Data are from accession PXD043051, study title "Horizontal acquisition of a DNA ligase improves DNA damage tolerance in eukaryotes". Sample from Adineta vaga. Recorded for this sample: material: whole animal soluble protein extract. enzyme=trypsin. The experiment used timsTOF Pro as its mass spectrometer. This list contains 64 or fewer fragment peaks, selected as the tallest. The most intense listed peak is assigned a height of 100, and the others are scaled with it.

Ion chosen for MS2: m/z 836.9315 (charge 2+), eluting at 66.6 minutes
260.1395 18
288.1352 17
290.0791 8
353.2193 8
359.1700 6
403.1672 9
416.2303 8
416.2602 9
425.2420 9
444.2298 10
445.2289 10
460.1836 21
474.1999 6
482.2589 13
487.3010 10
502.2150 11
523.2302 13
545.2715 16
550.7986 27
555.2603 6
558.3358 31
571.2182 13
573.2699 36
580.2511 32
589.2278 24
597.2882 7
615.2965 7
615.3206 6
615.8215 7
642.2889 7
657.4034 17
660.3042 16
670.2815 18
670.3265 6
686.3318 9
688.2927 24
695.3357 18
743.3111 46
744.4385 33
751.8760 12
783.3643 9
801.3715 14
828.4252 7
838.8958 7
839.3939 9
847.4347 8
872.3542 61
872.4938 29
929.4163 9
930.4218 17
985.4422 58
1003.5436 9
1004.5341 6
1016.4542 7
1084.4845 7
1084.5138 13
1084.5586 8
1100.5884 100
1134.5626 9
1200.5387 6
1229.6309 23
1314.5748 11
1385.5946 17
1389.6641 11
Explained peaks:
mz,ion
416.2602,y3
487.3010,y4
558.3358,y5
657.4034,y6
1003.5436,y9
1100.5884,y10
550.7986,y10^2+
1229.6309,y11
615.3206,y11^2+
751.8760,y13^2+
444.2298,b4
573.2699,b5
670.3265,b6
1016.4542,b9
555.2603,b5-H2O
416.2303,a4
545.2715,a5
403.1672,internal VC[Propionamide]E
615.8215,y11^2+ isotope
Best hit: GLVC[Propionamide]EPM[Oxidation]QAVAAQLR
Match probability: 75%
Alternatives: something unlisted (25%)